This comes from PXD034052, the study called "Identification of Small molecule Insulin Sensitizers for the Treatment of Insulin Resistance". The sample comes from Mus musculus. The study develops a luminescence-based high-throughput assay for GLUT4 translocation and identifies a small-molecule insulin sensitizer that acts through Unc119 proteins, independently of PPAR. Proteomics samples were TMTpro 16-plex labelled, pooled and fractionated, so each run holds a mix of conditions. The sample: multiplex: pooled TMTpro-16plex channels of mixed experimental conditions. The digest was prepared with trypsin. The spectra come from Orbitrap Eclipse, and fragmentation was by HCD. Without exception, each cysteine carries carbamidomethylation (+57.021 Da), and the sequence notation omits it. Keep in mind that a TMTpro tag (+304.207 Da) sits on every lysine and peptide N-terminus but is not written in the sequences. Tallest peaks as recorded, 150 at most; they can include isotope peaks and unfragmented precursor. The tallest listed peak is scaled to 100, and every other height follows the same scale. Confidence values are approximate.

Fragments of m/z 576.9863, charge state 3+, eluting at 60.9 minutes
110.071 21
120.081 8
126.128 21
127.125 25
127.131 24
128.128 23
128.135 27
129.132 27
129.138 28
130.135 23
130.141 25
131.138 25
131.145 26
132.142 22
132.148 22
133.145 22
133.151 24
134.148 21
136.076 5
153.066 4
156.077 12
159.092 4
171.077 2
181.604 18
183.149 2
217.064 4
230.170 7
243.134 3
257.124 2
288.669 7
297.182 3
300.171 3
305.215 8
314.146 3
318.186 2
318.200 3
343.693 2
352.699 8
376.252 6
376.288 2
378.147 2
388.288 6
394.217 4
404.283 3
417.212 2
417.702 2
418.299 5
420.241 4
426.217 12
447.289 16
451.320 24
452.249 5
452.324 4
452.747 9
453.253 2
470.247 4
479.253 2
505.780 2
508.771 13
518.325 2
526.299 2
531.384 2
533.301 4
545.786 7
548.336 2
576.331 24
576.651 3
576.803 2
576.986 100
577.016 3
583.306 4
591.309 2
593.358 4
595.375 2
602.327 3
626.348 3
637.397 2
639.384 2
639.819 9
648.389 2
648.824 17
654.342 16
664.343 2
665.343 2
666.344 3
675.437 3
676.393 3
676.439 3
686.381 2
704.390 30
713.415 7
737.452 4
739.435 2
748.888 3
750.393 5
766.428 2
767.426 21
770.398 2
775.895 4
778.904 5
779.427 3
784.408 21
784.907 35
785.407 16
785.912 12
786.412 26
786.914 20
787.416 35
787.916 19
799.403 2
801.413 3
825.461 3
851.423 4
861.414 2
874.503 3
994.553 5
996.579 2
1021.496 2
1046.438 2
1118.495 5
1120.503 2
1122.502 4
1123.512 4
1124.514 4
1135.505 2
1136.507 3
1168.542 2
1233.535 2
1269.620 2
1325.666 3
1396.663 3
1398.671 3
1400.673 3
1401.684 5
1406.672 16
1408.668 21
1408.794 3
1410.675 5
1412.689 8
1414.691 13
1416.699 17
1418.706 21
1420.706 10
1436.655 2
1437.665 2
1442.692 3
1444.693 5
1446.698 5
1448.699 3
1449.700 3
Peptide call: DYALHWLVLGTH (fairly confident, 95%)
Molecular formula: C76[13C]7H122N18[15N]2O20
Error: +2.9 ppm
Share of listed intensity explained: 45%
Bond coverage: 10 of 11
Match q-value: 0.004
Protein: Histone-binding protein RBBP7 (Rbbp7, Q60973)
Organism: Mus musculus
Peak annotations:
mz,ion
110.071,immonium H
126.128,reporter ion
127.125,reporter ion
127.131,reporter ion
128.128,reporter ion
128.135,reporter ion
129.132,reporter ion
129.138,reporter ion
130.135,reporter ion
130.141,reporter ion
131.138,reporter ion
131.145,reporter ion
132.142,reporter ion
132.148,reporter ion
133.145,reporter ion
133.151,reporter ion
134.148,reporter ion
136.076,immonium Y
156.077,y1
159.092,immonium W
257.124,y2
305.215,tag ion
314.146,y3
420.241,b1
452.747,b5++
526.299,y5
545.786,b6++
576.986,p+++
583.306,b2
602.327,b7++
626.348,a3
639.384,y6
654.342,b3
739.435,a4
767.426,b4
825.461,y7